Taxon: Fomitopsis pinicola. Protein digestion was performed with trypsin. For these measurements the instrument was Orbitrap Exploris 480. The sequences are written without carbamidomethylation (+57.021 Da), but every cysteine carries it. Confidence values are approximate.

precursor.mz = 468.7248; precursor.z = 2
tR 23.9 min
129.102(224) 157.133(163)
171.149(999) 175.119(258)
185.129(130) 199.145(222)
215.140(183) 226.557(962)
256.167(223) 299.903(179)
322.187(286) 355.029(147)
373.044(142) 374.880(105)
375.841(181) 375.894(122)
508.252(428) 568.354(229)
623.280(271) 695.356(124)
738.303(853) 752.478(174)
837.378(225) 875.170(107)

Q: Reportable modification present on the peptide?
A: Modifications to report: none.

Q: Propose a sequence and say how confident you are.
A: VVDDGEFR
Chance of being right: 0.99

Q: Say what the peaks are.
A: 171.149 a(2), 175.119 y(1), 199.145 b(2), 322.187 y(2), 508.252 y(4), 623.280 y(5), 738.303 y(6), 837.378 y(7)